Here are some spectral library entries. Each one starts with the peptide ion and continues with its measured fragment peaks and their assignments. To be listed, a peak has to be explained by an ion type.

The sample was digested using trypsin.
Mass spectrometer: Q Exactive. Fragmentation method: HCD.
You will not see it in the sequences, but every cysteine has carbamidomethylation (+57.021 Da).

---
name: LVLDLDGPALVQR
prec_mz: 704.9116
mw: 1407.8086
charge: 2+
mzs: [101.071, 175.119, 185.165, 213.160, 303.177, 402.246, 441.270, 683.422, 740.442, 855.466, 1083.576, 1196.662]
intensities: [0.16, 0.64, 0.89, 1.00, 0.18, 0.18, 0.25, 0.31, 0.80, 0.62, 0.44, 0.46]
label: ["imm(Q)", "y1", "a2", "b2", "y2", "y3", "b4", "y6", "y7", "y8", "y10", "y11"]
Est. probability: 99%

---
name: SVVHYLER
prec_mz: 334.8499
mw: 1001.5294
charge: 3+
mzs: [72.081, 84.045, 86.097, 102.055, 110.072, 136.076, 159.113, 175.119, 359.188, 408.721, 417.244, 580.308]
intensities: [0.42, 0.10, 1.00, 0.07, 0.11, 0.61, 0.25, 0.33, 0.19, 0.06, 0.06, 0.15]
label: ["imm(V)", "imm(E-H2O)", "imm(L/I)", "imm(E)", "imm(H)", "imm(Y)", "a2", "y1", "y5^2", "y6^2", "y3", "y4"]
Est. probability: 99%

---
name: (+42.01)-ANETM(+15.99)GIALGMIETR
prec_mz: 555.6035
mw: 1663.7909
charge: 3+
mzs: [158.092, 175.119, 276.167, 405.210, 518.294, 649.334, 706.354, 890.480]
intensities: [0.25, 0.51, 0.77, 0.79, 1.00, 0.21, 1.00, 0.28]
label: ["y1-NH3", "y1", "y2", "y3", "y4", "y5", "y6", "y8"]
Est. probability: 99%

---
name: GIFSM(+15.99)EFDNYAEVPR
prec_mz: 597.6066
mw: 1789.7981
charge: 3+
mzs: [136.076, 143.118, 171.113, 173.092, 175.119, 201.087, 207.113, 230.077, 235.075, 235.107, 255.145, 272.172, 277.085, 318.180, 364.116, 371.240, 382.141, 482.271, 500.282, 511.185, 552.247, 571.319, 663.280, 681.289, 734.383, 828.362, 831.398, 848.426, 943.384, 946.424, 963.449, 1039.415, 1040.403, 1057.425, 1110.517, 1221.541, 1222.546, 1239.562]
intensities: [0.83, 0.42, 0.13, 0.03, 0.13, 0.05, 0.05, 0.04, 0.05, 0.05, 0.16, 0.34, 0.04, 0.05, 0.06, 0.43, 0.03, 0.09, 0.90, 0.09, 0.03, 1.00, 0.03, 0.05, 0.18, 0.04, 0.03, 0.08, 0.06, 0.04, 0.09, 0.03, 0.04, 0.07, 0.07, 0.03, 0.03, 0.05]
label: ["imm(Y)", "a2", "b2", "internal AE-CO", "y1", "internal AE", "internal FS-CO", "internal DN", "internal SM(+15.99)", "internal FS", "y2-NH3", "y2", "internal M(+15.99)E", "b3", "internal SM(+15.99)E", "y3", "internal FSM(+15.99)", "y4-H2O", "y4", "internal FSM(+15.99)E", "b5", "y5", "b6-H2O", "b6", "y6", "b7", "y7-NH3", "y7", "b8", "y8-NH3", "y8", "b9-H2O", "b9-NH3", "b9", "y9", "y10-H2O", "y10-NH3", "y10"]
Est. probability: 99%

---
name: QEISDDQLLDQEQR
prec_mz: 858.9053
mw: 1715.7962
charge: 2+
mzs: [175.119, 230.114, 258.109, 303.176, 560.277, 675.305, 721.359, 788.390, 849.901, 901.468, 1024.483, 1029.525, 1144.552, 1259.598, 1346.624]
intensities: [0.92, 0.41, 1.00, 0.21, 0.41, 0.59, 0.21, 0.50, 0.95, 0.35, 0.26, 0.24, 0.22, 0.23, 0.55]
label: ["y1", "a2", "b2", "y2", "y4", "y5", "y12-H2O^2", "y6", "prec-H2O^2", "y7", "b9-H2O", "y8", "y9", "y10", "y11"]
Est. probability: 99%